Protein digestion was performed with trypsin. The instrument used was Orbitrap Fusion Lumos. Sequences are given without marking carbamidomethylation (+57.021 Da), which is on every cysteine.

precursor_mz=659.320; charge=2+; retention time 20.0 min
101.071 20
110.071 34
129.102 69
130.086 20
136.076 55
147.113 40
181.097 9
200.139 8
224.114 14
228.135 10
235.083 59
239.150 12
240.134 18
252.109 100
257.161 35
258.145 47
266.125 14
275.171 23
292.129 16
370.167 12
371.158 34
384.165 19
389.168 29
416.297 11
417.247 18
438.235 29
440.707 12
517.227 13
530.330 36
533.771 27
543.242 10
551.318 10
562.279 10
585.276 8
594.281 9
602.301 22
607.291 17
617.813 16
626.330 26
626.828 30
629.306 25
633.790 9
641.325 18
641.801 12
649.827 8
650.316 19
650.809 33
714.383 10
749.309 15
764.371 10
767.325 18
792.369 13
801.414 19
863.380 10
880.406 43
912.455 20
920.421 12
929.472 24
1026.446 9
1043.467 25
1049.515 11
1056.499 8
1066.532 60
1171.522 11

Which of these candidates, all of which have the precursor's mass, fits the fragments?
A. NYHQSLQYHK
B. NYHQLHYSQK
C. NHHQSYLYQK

Option C. Ion types: b and y; matched: 3 for A, 5 for B and 19 for C.

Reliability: confident, 99%
Assigned peaks:
ion	m/z
y(1)	147.113
y(2)	275.171
y(3)	438.235
y(4)	551.318
y(5)	714.383
y(6)	801.414
y(7)	929.472
y(8)	1066.532
y(8)^2+	533.771
y(9)^2+	602.301
b(2)	252.109
b(3)	389.168
b(4)	517.227
b(6)	767.325
b(6)^2+	384.165
b(7)	880.406
b(7)^2+	440.707
b(8)	1043.467
b(9)	1171.522
y(1)-H2O	129.102
y(1)-NH3	130.086
y(2)-H2O	257.161
y(2)-NH3	258.145
y(7)-NH3	912.455
y(8)-NH3	1049.515
b(2)-NH3	235.083
b(3)-H2O	371.158
b(6)-H2O	749.309
b(7)-NH3	863.380
b(8)-NH3	1026.446
a(2)	224.114
parent-H2O^2+	650.316
parent-NH3^2+	650.809
internal-HQ	266.125
internal-YQ	292.129
immonium Q	101.071
immonium H	110.071
immonium Y	136.076